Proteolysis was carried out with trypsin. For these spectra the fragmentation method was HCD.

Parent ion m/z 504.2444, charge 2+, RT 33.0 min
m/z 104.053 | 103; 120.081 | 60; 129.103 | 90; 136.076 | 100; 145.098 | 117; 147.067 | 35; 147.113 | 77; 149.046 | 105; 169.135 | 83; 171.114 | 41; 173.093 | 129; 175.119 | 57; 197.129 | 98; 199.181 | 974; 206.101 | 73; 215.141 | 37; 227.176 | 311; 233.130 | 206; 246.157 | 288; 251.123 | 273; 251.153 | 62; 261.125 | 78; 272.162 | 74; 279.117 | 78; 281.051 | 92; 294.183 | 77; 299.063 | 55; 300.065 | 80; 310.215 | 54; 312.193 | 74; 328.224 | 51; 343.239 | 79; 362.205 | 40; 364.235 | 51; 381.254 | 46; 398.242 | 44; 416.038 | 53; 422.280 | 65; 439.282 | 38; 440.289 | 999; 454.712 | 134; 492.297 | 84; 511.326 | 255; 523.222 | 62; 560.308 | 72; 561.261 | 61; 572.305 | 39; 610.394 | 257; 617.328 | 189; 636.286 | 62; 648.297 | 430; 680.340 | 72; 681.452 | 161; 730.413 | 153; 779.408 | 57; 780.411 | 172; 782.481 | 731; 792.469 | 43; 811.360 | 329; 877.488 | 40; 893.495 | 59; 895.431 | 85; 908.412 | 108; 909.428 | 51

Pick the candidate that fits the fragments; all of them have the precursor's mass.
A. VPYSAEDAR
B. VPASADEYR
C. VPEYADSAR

A. Matching b and y ions: 8 for A, 5 for B and 6 for C.

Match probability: 99%
Ions assigned: 136.08 (Imm-Y), 169.14 (a2), 175.12 (y1), 197.13 (b2), 246.16 (y2), 454.71 (y8^2), 561.26 (y5), 648.30 (y6), 811.36 (y7), 908.41 (y8)